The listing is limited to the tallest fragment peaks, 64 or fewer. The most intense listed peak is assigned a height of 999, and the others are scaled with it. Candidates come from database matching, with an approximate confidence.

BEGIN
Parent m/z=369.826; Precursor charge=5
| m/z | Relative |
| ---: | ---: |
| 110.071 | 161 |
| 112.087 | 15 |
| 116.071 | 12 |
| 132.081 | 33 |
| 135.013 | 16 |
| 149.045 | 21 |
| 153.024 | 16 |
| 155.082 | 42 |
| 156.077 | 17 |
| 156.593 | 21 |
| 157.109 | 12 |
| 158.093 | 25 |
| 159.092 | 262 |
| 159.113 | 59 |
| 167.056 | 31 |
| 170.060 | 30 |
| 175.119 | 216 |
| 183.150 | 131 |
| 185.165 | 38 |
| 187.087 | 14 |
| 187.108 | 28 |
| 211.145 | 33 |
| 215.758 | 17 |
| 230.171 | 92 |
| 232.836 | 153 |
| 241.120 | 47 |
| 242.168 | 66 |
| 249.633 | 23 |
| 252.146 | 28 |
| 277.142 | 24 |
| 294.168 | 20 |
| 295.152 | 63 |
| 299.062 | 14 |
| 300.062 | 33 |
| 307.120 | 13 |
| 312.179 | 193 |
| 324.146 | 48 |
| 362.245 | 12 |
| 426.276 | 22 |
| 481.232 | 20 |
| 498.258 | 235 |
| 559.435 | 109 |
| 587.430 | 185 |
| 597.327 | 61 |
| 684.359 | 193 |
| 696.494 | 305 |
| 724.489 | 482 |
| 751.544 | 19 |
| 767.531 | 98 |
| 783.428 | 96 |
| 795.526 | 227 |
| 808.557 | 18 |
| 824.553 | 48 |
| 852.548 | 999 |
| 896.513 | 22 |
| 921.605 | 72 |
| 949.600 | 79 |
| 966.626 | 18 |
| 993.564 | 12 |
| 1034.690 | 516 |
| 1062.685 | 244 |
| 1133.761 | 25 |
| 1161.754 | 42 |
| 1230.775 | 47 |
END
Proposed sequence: (+229.16)-K(+229.16)HAGPIVSVWHR [high, 99%]
PTMs: a TMT 6/10/11-plex tag on the N-terminus and a TMT 6/10/11-plex tag on K1; Explained intensity: 90%; Bond coverage: 11 of 11; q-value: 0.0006; Protein: Regulation of nuclear pre-mRNA domain-containing protein 1B (RPRD1B, Q9NQG5); Taxon: Homo sapiens
Matched peaks:
175.119 → y1 +R
312.179 → y2 +H
156.593 → y2(2+)
498.258 → y3 +W
249.633 → y3(2+)
597.327 → y4 +V
684.359 → y5 +S
783.428 → y6 +V
896.513 → y7 +I
993.564 → y8 +P
587.430 → b1 +(+229.16)-K(+229.16)
724.489 → b2 +H
242.168 → b2(3+)
795.526 → b3 +A
852.548 → b4 +G
949.600 → b5 +P
1062.685 → b6 +I
1161.754 → b7 +V
157.109 → y1-H2O
158.093 → y1-NH3
294.168 → y2-H2O
295.152 → y2-NH3
481.232 → y3-NH3
241.120 → y3-NH3(2+)
1230.775 → b8-H2O
559.435 → a1
696.494 → a2
767.531 → a3
824.553 → a4
921.605 → a5
1034.690 → a6
1133.761 → a7
155.082 → internal GP
159.113 → internal VS-CO
183.150 → internal PI-CO
187.108 → internal VS
211.145 → internal PI
324.146 → internal WH
110.071 → H immonium
112.087 → R-NH3 immonium
159.092 → W immonium
230.171 → cleaved tag

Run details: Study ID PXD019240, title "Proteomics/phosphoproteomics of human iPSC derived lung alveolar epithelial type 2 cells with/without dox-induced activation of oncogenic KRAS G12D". Biological source: Homo sapiens. The sample: strain: iPSC line with NKX2-1 GFP and SFTPC tdTomato reporters; material: iPSC-derived alveolar epithelial type 2 cells; genotype: doxycycline-inducible KRAS G12D in AAVS1; extract: whole proteome; tmt mix: doxycycline vs vehicle. Digested with trypsin. MS used: Q Exactive HF-X. Note that fragments of known charge are reported as if singly charged.